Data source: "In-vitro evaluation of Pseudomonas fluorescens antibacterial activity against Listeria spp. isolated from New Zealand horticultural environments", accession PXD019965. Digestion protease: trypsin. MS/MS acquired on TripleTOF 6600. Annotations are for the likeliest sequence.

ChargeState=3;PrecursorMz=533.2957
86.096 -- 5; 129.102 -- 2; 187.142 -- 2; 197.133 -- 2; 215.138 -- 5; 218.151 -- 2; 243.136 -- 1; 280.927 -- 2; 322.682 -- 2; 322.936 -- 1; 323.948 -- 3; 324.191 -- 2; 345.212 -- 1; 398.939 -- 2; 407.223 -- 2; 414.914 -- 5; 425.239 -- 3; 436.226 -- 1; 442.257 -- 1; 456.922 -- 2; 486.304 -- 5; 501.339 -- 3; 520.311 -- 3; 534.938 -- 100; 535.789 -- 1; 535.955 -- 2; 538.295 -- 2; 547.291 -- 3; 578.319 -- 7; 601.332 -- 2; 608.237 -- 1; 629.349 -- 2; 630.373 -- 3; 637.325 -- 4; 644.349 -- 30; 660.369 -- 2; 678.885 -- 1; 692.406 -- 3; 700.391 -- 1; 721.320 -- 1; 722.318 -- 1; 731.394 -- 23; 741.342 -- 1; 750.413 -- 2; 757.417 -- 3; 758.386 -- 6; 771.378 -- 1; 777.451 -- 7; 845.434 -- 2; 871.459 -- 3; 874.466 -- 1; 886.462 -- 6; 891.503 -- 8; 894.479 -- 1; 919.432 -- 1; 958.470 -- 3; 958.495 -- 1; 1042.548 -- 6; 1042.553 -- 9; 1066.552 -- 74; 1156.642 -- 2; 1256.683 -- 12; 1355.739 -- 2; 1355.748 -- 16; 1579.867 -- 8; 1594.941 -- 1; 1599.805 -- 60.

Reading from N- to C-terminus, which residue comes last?
K = lysine.

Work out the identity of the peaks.
486.304: y4, 601.332: y5 +D, 700.391: y6 +V, 757.417: y7 +G, 886.462: y8 +E, 1042.553: y10 +GV, 578.319: y11^2 +L, 1256.683: y12 +T, 1355.748: y13 +V, 243.136: b2 +EI, 129.102: y1-H2O, 324.191: b3-H2O, 425.239: b4-H2O, 215.138: a2, 86.096: imm L/I

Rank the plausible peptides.
EIVTLGVEGVDPNKK
Probability: 99%
Also possible: -

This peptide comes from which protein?
tRNA uridine(34) hydroxylase (trhO, Q3K8S7), residues 95 to 109.

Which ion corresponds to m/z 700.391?
That peak, m/z 700.391, is y6: the last 6 residues (VDPNKK), charge 1+.